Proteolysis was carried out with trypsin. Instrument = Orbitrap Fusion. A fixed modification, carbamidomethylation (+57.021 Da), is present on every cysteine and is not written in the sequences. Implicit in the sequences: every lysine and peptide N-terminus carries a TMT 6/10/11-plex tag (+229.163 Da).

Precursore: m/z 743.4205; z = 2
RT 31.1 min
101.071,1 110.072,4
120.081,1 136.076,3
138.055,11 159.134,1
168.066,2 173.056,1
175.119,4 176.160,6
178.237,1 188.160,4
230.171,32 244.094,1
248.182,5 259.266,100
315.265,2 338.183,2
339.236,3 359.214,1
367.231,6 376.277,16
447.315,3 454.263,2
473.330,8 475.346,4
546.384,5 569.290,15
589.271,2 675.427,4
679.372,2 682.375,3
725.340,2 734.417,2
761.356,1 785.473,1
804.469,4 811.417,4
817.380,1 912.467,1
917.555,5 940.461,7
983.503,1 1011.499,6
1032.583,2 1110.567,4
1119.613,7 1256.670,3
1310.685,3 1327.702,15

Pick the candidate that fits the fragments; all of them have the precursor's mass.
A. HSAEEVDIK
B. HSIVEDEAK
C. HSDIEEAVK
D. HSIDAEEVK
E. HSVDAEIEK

Option C, HSDIEEAVK.

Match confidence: very high
Marked peaks: 230.171 [cleaved tag] | 376.277 [y(1)] | 569.290 [b(3)] | 940.461 [b(6)] | 1119.613 [y(8)] | 367.231 [b(1)] | 1011.499 [b(7)] | 917.555 [y(6)] | 546.384 [y(3)] | 110.072 [imm H] | 811.417 [b(5)] | 475.346 [y(2)] | 675.427 [y(4)] | 1110.567 [b(8)] | 804.469 [y(5)] | 339.236 [a(1)] | 682.375 [b(4)] | 1032.583 [y(7)] | 454.263 [b(2)] | 734.417 [precursor-H2O^2+] | 983.503 [a(7)] | 912.467 [a(6)]